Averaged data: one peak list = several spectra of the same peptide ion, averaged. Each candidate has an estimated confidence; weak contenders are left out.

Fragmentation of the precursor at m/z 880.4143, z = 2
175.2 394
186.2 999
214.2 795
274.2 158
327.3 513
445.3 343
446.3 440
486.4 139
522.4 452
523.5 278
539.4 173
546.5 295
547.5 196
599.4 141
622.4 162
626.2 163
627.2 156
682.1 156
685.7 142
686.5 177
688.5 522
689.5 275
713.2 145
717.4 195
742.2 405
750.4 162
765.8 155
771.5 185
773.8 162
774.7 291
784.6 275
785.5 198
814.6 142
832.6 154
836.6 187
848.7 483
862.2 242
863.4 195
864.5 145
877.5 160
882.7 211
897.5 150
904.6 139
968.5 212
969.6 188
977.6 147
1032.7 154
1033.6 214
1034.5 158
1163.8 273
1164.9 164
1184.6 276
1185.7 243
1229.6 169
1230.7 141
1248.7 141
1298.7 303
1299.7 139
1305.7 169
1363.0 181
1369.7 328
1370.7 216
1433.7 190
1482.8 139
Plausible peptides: {"NVLANSEAM(ox)QM(ox)QHVR": "very high, 99%"}
Formula: C70H118N24O25S2
Explained intensity: 31%
Residues the ladder does not order: N1-V2, A8-M9, Q12-H13
Marked peaks: 175.2 = y1, 274.2 = y2, 539.4 = y4, 686.5 = y5, 814.6 = y6, 1032.7 = y8, 1248.7 = y10, 682.1 = y11^2, 1433.7 = y12, 717.4 = y12^2, 214.2 = b2, 327.3 = b3, 599.4 = b6, 522.4 = y4-17, 186.2 = a2

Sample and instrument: Source organism: Zea mays. Fragmentation | HCD. Expect fragment mass errors of up to 0.5 m/z.